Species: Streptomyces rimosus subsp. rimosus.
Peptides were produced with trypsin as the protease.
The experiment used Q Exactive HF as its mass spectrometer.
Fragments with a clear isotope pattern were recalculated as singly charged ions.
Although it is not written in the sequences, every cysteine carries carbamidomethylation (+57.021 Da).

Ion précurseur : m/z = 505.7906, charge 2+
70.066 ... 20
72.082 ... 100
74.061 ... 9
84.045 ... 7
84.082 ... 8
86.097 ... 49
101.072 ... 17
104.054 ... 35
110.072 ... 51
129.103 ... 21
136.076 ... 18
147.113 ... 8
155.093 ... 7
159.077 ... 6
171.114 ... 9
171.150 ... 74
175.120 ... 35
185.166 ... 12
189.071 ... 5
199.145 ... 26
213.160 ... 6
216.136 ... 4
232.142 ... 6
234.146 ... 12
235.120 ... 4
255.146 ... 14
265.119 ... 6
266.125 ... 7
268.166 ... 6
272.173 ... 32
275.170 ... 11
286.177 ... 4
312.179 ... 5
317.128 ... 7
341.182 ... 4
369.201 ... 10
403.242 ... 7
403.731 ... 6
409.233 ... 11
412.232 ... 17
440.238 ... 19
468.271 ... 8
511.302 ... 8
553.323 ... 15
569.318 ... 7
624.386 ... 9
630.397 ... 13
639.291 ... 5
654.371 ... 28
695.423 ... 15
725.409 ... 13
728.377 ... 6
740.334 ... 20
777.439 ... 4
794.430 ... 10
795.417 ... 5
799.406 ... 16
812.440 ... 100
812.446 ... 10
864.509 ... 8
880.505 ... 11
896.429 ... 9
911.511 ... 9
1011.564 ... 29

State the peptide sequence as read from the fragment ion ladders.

The precursor at m/z 505.7906 with charge 2+ has a neutral mass of 1009.567 Da.

y series, reading in from the C-terminus, initial value water plus a proton (19.018):
y1 175.120: +156.102 = R
y2 232.142: +57.022 = G
y3 369.201: +137.059 = H
y4 440.238: +71.037 = A
y5 553.323: +113.085 = L/I
y6 654.371: +101.048 = T
y7 725.409: +71.038 = A
y8 812.440: +87.031 = S
y9 911.511: +99.071 = V
End of the y ladder to MH+: 99.06 = V

b series from the N-terminal end, starting value H+ (1.007):
b2 199.145: +198.138 = possibly V + V
b3 286.177: +87.032 = S

The matched peptide is VVSATLAHGR, calculated mass 1009.567 Da. The ladders do not distinguish L from I.

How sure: 0.99
Annotation: 72.082 = immonium V, 74.061 = immonium T, 86.097 = immonium L/I, 110.072 = immonium H, 159.077 = int SA, 171.150 = a2, 175.120 = y1, 199.145 = b2, 232.142 = y2, 266.125 = int AHG, 268.166 = b3-H2O, 286.177 = b3, 369.201 = y3, 440.238 = y4, 553.323 = y5, 654.371 = y6, 725.409 = y7, 794.430 = y8-H2O, 795.417 = y8-NH3, 812.440 = y8, 911.511 = y9